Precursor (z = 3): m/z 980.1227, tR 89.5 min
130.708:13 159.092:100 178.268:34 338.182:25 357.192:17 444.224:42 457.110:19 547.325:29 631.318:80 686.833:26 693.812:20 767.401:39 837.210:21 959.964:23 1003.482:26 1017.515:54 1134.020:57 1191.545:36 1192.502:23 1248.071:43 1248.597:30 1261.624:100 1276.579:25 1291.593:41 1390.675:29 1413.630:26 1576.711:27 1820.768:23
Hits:
1. IGWSLDSC(+71.04)STQLGEEPFSYGYGGTGKK	40%
Precursor neutral mass: 2937.346 Da
Ions assigned:
- 159.092: immonium W
- 357.192: b3
- 444.224: b4
- 547.325: y6
- 631.318: y12^2
- 686.833: y13-H2O^2
- 767.401: y8
- 959.964: y18^2
- 1003.482: y19^2
- 1017.515: y10
- 1134.020: y21^2
- 1191.545: y22^2
- 1248.071: y23^2
- 1261.624: y12
- 1291.593: y24^2
- 1390.675: y13
- 1576.711: y15

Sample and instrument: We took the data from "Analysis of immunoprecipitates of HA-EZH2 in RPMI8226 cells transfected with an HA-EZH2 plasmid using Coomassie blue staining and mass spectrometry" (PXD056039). Organism of origin: Homo sapiens. The sample: strain: RPMI8226; material: myeloma cell line immunoprecipitate; genotype: transfected with HA-EZH2 plasmid; treatment: anti-HA immunoprecipitation (bait HA-EZH2); extract: anti-HA immunoprecipitate, SDS-PAGE gel band, trypsin digest. Protease for the digest: trypsin. These are HCD spectra acquired on LTQ Orbitrap.